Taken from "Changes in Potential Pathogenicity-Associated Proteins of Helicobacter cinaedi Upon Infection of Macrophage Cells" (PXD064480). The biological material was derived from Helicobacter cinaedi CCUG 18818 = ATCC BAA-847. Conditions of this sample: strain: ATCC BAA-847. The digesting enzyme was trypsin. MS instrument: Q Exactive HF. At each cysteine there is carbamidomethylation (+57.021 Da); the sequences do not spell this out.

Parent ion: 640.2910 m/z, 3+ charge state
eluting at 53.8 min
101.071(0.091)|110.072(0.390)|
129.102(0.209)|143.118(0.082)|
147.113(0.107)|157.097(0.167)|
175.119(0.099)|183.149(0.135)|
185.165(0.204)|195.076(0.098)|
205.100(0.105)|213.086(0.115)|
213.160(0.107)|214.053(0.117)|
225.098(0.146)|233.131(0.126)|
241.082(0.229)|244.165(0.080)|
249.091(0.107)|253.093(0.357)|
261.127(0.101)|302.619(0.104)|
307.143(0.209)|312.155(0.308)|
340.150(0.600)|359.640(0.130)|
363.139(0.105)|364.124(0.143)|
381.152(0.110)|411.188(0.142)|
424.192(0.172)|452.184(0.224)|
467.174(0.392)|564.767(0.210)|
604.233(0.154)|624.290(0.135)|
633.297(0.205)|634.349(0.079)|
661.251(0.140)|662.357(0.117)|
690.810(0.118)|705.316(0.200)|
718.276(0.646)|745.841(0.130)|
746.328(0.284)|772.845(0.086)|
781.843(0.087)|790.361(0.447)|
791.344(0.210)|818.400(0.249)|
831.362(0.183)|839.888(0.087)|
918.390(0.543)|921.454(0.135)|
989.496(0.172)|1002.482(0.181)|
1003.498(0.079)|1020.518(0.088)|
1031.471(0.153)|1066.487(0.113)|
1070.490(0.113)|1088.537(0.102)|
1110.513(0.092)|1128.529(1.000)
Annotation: 101.071 = Imm-Q; 110.072 = Imm-H; 129.102 = y1-H2O+; 147.113 = y1+; 213.086 = a2+; 225.098 = int. DH-CO; 241.082 = b2+; 253.093 = int. DH; 302.619 = y4++; 307.143 = y2+; 312.155 = a3+; 340.150 = b3+; 359.640 = y6++; 381.152 = int. QDH; 411.188 = b4+; 467.174 = y3+; 564.767 = y10++; 604.233 = y4+; 624.290 = y11-H2O++; 633.297 = y11++; 661.251 = y5+; 690.810 = y12++; 718.276 = y6+; 745.841 = y13-H2O++; 746.328 = y13-NH3++; 781.843 = y14-NH3++; 790.361 = y14++; 831.362 = y7+; 839.888 = y15++; 918.390 = y8+; 1031.471 = y9+; 1070.490 = b10-H2O+; 1110.513 = y10-H2O+; 1128.529 = y10+
Best hit: [Gln->pyro-Glu]-QEVAQDHPISLGGHCCK (confident)
Chemical formula: C79H123N25O27S2; Theoretical neutral mass: 1917.8462 Da; Precursor mass error: +2.6 ppm; Share of listed intensity explained: 68%; Cleavages seen: 15 of 16; Protein: 4Fe-4S Mo/W bis-MGD-type domain-containing protein (HCBAA847_0623, A0AAI8MLF7); Organism: Helicobacter cinaedi